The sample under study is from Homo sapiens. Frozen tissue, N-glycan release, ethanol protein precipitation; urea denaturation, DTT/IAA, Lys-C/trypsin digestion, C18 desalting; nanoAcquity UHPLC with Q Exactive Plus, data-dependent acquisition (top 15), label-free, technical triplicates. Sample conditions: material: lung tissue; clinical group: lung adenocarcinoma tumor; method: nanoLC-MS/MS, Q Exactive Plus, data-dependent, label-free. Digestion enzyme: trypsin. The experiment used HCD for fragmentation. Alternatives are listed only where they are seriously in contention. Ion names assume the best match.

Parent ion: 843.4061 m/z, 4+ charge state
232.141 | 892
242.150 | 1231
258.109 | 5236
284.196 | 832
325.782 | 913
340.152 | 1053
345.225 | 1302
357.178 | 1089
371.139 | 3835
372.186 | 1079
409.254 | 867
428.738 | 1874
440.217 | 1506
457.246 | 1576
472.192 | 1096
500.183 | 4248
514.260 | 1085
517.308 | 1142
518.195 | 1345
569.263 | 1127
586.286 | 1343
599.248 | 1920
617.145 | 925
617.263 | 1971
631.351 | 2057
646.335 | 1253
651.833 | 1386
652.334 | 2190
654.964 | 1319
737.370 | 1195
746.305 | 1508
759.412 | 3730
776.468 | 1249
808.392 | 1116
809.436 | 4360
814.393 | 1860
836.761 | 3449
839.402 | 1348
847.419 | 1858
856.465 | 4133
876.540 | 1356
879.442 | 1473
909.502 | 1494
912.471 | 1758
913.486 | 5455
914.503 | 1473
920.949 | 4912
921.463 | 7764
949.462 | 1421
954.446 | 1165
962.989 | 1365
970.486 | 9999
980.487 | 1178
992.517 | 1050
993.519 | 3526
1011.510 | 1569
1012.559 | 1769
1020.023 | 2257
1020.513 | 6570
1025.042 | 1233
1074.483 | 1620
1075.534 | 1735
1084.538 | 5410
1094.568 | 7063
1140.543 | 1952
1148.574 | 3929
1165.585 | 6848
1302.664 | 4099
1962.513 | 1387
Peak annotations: 232.141 [y2], 345.225 [y3], 517.308 [y5], 631.351 [y6], 759.412 [y7], 993.519 [y9], 1094.568 [y10], 1165.585 [y11], 1302.664 [y12], 651.833 [y12^2+], 847.419 [y15^2+], 920.949 [y16^2+], 970.486 [y17^2+], 1020.023 [y18^2+], 1084.538 [y19^2+], 1148.574 [y20^2+], 518.195 [b4], 617.263 [b5], 746.305 [b6], 1074.483 [b9], 1011.510 [y18-NH3^2+], 1075.534 [y19-H2O^2+], 371.139 [b3-H2O], 500.183 [b4-H2O], 599.248 [b5-H2O], 242.150 [internal LQ], 258.109 [internal QE], 357.178 [internal QEV], 652.334 [y12^2+ M+1]
Best candidate: EMQEVETNLQEVVFDYLHATAYQNTALGR via the M+1 peak (90%)
Chemical formula: C147H225N39O50S
Intensity explained: 54%
Bonds covered: 18 of 28
Protein match: Mitochondrial-processing peptidase subunit beta (PMPCB, O75439)
Protein's organism: Homo sapiens
Observed mass: 3369.595 Da (M+1 peak)